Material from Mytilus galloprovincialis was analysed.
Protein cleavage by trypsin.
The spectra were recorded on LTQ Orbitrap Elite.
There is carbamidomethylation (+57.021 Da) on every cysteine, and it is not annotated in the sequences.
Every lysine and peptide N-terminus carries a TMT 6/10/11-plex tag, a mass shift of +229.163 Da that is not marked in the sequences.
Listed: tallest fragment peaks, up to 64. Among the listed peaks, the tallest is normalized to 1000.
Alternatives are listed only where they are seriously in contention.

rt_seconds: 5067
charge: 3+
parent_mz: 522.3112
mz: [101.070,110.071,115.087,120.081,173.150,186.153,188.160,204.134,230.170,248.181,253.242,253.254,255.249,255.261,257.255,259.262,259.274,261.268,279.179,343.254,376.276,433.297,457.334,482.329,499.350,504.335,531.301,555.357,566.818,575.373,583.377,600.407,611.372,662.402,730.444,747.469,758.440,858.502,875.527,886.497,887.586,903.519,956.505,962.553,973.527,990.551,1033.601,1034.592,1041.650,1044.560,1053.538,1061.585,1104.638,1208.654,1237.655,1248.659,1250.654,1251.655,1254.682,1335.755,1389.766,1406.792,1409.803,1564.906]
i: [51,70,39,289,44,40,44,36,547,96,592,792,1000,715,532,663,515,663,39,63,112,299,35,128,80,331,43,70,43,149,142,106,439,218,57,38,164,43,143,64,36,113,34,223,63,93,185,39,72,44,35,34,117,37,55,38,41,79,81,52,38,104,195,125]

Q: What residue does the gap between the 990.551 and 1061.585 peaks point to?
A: The residue matching the gap of 71.034 is alanine (A), residue mass 71.037.

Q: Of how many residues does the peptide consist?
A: Peptide length = 10 residues.

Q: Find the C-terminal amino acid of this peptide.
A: Lysine, written K.

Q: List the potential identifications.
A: LREFQSAAGK
Confidence: very high, 99%

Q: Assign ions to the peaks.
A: {"Imm-Q": 101.070, "Imm-F": 120.081, "cleaved tag": 230.170, "b1": 343.254, "y1": 376.276, "y2": 433.297, "b2-NH3": 482.329, "b2": 499.350, "y3": 504.335, "b7++": 531.301, "b8++": 566.818, "y4": 575.373, "a3": 600.407, "b3-NH3": 611.372, "y5": 662.402, "b4-NH3": 758.440, "a5": 875.527, "b5-NH3": 886.497, "b5": 903.519, "b6-NH3": 973.527, "b6": 990.551, "a7": 1033.601, "b7-NH3": 1044.560, "b7": 1061.585}

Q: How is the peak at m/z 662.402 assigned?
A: Identity of m/z 662.402: y5 - the last 5 residues (SAAGK), charge 1+.